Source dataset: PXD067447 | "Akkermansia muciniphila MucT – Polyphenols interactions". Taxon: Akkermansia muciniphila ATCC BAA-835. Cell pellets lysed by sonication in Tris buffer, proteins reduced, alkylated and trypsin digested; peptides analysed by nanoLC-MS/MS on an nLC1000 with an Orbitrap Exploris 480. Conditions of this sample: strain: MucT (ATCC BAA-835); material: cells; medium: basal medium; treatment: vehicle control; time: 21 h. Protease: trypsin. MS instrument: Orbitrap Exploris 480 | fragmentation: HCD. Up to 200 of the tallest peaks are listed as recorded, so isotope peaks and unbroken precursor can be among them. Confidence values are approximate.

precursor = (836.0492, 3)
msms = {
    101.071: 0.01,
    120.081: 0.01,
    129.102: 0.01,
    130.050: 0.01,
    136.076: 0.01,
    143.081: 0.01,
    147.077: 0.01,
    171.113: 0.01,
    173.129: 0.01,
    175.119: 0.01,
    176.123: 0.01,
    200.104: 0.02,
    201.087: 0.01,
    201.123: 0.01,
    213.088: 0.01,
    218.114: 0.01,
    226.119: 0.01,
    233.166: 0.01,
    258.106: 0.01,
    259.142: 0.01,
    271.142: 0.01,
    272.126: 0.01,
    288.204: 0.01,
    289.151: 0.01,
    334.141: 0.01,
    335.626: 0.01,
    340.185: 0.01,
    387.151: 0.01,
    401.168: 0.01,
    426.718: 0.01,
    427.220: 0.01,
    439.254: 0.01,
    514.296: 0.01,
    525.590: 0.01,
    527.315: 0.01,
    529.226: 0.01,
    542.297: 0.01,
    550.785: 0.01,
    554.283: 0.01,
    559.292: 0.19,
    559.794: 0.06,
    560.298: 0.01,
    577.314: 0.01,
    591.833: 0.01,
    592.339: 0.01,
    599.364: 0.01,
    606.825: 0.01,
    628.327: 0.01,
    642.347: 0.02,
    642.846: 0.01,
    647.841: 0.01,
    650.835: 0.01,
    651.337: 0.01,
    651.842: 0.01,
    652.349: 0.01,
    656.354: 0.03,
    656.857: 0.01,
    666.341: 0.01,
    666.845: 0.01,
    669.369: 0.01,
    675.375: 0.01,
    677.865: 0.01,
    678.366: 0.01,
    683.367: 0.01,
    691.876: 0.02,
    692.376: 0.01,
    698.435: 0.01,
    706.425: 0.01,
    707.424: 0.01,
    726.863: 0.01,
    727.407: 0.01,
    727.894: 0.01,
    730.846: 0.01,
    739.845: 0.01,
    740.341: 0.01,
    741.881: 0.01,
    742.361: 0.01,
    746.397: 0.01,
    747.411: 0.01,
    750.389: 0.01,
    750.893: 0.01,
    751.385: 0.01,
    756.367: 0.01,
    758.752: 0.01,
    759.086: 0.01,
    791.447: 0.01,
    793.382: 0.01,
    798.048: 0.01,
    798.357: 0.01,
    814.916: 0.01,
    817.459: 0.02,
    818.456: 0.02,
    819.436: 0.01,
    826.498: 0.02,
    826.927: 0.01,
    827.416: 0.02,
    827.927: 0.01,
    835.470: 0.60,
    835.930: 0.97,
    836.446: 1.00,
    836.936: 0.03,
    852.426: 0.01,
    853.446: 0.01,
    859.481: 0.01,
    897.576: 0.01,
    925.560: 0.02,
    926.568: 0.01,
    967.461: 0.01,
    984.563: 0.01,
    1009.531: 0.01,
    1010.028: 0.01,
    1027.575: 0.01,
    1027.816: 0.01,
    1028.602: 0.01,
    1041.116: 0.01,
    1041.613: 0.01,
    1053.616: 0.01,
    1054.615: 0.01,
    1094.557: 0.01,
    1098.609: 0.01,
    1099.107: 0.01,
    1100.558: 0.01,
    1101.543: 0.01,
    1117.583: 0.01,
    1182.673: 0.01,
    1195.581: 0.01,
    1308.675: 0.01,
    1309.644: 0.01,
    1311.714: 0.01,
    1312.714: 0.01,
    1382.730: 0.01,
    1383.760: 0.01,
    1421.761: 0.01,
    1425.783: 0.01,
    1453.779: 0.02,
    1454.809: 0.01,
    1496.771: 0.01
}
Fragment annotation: 175.119 [y1]; 852.426 [y7]; 288.204 [y2]; 1195.581 [y10]; 1308.675 [y11]; 967.461 [y8]; 426.718 [y7²⁺]; 1421.761 [y12]; 259.142 [y4²⁺]; 176.123 [y1 M+1]
Call: GGPDGGDGGDGGSVILEVDPHTNDLR
Confidence: 0.90
Mods: none | Formula: C102H160N32O42 | Precursor mass error: -4.4 ppm | Share of listed intensity explained: 2% | Bonds covered: 8 of 25 | Precursor neutral mass: 2505.126 Da | Order not shown by the fragments: G1-V14, E17-V18, P20-T22, N23-D24